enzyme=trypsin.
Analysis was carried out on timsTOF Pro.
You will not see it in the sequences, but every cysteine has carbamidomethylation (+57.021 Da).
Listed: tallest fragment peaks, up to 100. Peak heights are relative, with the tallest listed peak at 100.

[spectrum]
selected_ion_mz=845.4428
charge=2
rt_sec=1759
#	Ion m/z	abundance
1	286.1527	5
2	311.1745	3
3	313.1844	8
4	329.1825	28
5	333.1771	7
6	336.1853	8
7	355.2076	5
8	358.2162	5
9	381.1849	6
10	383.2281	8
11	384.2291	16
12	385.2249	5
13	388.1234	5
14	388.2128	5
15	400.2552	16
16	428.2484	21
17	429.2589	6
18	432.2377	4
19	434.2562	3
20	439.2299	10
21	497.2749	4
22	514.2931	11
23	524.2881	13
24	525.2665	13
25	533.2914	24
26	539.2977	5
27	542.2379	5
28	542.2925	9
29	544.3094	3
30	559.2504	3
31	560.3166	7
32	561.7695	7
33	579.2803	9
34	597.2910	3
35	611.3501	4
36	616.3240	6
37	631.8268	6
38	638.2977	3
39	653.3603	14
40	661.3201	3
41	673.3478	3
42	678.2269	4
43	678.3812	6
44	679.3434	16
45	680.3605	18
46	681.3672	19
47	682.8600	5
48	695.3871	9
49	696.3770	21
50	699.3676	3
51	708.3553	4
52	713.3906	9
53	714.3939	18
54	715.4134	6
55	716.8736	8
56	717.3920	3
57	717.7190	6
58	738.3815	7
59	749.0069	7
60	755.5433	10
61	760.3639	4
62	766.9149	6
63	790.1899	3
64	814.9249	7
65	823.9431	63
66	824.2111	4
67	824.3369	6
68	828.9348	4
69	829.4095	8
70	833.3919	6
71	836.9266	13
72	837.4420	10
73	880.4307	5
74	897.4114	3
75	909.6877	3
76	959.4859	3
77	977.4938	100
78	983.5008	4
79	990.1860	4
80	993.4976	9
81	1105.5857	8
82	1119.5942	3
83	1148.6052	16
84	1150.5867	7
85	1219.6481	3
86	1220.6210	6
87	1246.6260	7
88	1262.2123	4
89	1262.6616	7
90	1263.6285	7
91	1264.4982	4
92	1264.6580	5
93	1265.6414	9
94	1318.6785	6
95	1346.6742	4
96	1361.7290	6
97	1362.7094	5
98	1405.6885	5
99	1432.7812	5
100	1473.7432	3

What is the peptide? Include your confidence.
TGVAVNK(+43.01)PAEFTVDAK, 0.90

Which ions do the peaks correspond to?
333.1771 -> y3, 432.2377 -> y4, 533.2914 -> y5, 680.3605 -> y6, 880.4307 -> y8, 977.4938 -> y9, 1148.6052 -> y10, 1262.6616 -> y11, 631.8268 -> y11 2+, 1361.7290 -> y12, 681.3672 -> y12 2+, 716.8736 -> y13 2+, 329.1825 -> b4, 428.2484 -> b5, 542.2925 -> b6, 713.3906 -> b7, 959.4859 -> y9-H2O, 708.3553 -> y13-NH3 2+, 311.1745 -> b4-H2O, 524.2881 -> b6-H2O, 525.2665 -> b6-NH3, 695.3871 -> b7-H2O, 696.3770 -> b7-NH3, 993.4976 -> b10-NH3, 400.2552 -> a5, 836.9266 -> parent-NH3 2+, 286.1527 -> int. NK(+43.01)

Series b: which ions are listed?
b4, b5, b6 and b7.

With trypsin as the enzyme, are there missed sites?
Zero.